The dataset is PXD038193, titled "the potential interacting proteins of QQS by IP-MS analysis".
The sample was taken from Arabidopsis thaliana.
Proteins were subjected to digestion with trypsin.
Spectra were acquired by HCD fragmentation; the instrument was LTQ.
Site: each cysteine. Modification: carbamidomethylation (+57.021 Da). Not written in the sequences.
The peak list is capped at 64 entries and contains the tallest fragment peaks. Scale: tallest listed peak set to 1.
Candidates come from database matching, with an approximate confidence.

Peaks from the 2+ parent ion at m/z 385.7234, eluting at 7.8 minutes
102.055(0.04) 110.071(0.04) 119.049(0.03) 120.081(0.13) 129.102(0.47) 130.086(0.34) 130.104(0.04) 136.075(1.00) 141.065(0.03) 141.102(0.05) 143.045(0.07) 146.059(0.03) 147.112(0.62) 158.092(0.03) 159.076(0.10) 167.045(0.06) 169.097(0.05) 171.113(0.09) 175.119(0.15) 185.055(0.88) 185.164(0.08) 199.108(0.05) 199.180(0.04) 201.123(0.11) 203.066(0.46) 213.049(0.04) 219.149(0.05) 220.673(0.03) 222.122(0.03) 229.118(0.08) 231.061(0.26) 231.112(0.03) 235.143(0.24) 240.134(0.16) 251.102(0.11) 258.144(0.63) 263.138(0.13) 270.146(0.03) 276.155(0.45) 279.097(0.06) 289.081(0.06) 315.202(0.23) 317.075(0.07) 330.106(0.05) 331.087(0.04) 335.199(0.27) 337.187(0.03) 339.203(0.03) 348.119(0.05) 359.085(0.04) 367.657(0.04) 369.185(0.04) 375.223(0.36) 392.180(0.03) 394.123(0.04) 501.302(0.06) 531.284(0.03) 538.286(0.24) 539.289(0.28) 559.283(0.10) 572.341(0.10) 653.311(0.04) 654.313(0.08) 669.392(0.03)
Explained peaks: 258.14 internal-ASV; 147.11 y1; 129.10 y1-H2O; 130.09 y1-NH3; 335.20 y7^2+; 315.20 y3; 240.13 internal-ASV-H2O; 201.12 y2-NH3; 572.34 y6; 171.11 a2; 501.30 y5; 199.11 b2; 130.10 y1-H2O isotope; 270.15 b3; 669.39 y7
Peptide: TPASVPAK [confident, 99%]
Theoretical neutral mass: 769.4334 Da
Error: -1.5 ppm
Matched intensity: 34%
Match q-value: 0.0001
Taxon: Arabidopsis thaliana
Measured neutral mass: 769.432 Da
Order not fixed by the main ion series: S4-V5, P6-A7